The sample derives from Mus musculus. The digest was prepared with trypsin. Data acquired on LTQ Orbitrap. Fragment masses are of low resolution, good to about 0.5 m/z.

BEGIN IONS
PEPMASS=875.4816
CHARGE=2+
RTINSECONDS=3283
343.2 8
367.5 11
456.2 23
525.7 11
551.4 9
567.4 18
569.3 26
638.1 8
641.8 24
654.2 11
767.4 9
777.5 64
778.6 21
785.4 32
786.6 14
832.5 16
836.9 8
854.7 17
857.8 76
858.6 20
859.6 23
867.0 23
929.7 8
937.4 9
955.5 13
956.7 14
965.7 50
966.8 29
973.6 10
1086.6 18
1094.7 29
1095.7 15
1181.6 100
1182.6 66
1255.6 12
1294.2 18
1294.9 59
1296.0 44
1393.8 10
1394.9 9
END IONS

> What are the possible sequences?
1) IDGAVISESTPIAETIK(+6) - 99%

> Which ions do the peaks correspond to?
367.5 (y3), 567.4 (y5), 777.5 (y7), 965.7 (y9), 1094.7 (y10), 1181.6 (y11), 1294.9 (y12), 1393.8 (y13), 456.2 (b5), 569.3 (b6), 785.4 (b8), 973.6 (b10), 551.4 (b6-H2O), 767.4 (b8-H2O), 955.5 (b10-H2O), 778.6 (y7 13C), 786.6 (b8 13C), 966.8 (y9 13C), 1095.7 (y10 13C), 1182.6 (y11 13C), 1296.0 (y12 13C), 1394.9 (y13 13C)

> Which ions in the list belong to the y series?
y3, y5, y7, y9, y10, y11, y12 and y13.